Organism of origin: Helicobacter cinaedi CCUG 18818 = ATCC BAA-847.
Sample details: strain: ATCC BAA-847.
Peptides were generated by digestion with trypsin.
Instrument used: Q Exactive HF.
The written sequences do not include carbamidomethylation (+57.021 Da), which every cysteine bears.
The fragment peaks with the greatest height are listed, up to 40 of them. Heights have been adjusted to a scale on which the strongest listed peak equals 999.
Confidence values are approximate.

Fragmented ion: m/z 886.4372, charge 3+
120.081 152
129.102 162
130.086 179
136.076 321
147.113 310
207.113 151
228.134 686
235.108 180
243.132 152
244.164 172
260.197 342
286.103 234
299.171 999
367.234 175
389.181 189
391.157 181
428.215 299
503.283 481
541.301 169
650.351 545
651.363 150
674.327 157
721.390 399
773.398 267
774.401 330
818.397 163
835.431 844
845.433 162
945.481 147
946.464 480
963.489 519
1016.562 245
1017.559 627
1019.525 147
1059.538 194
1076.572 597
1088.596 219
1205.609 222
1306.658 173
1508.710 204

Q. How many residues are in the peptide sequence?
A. Number of residues: 24.

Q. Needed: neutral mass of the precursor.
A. 2656.290 Da, obtained as 3 × (m/z − 1.00728).

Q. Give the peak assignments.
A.
  147.11 y1 +K
  260.20 y2 +L
  503.28 y4 +NE
  650.35 y5 +F
  721.39 y6 +A
  835.43 y7 +N
  963.49 y8 +Q
  1076.57 y9 +L
  1205.61 y10 +E
  1306.66 y11 +T
  1508.71 y13 +SD
  228.13 b2 +IN
  299.17 b3 +A
  541.30 b5 +LE
  129.10 y1-18
  130.09 y1-17
  818.40 y7-17
  945.48 y8-18
  946.46 y8-17
  1059.54 y9-17
  207.11 int. YA-28
  235.11 int. YA
  243.13 int. LE
  428.22 int. NALE
  120.08 imm F
  136.08 imm Y

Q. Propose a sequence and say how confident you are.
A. INALESSYASLSDTELQNAFNELK
Chance of being right: 0.99